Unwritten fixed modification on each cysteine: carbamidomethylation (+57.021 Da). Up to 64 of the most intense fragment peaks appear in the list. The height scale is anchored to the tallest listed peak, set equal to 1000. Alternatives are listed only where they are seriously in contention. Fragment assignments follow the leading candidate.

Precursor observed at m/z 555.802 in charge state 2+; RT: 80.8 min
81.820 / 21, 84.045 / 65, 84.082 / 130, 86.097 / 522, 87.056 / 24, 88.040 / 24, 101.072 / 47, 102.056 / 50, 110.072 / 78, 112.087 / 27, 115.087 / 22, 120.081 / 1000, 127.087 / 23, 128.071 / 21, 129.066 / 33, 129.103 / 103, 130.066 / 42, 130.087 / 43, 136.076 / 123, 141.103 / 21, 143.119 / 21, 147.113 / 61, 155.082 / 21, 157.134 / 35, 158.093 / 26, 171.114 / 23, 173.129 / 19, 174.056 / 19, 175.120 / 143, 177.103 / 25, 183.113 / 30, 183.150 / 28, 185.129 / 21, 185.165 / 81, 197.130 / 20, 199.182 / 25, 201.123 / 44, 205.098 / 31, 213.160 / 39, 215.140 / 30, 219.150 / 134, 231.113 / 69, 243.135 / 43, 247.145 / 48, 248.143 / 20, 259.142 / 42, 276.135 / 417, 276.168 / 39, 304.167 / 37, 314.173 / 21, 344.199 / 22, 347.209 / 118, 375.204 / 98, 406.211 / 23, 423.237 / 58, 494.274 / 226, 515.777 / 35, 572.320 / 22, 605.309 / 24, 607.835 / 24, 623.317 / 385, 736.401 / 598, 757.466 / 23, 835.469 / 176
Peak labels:
120.081  Imm-F
736.401  y6
86.097  Imm-L/I
276.135  b3
623.317  y5
494.274  y4
835.469  y7
175.120  y1
219.150  int FV-CO
347.209  a4
375.204  b4
185.165  int VI-CO
84.045  Imm-E-H2O
423.237  y3
102.056  Imm-E
247.145  int FV
101.072  a2
243.135  int IE
259.142  y2-NH3
213.160  int VI
276.168  y2
304.167  int GFV
129.066  b2
205.098  int GF
215.140  int IE-CO
112.087  Imm-R-NH3
158.093  y1-NH3
177.103  int GF-CO
605.309  y5-H2O
406.211  y3-NH3
314.173  int IEA
248.143  a3
Interpretation: AGFVIEAFTR
Chance of being right: 0.99
Mods: none | Formula: C52H79N13O14 | Explained intensity: 79% | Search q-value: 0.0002 | Source protein: Protein-L-histidine N-pros-methyltransferase (METTL9, Q9H1A3) | Position in protein: 283-292 | Species: Homo sapiens | Residues the ladder does not order: A1-G2

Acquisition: The sample is from Homo sapiens. The sample: time: 3 h; method: label-free. For digestion, trypsin was used. MS/MS fragmentation: HCD.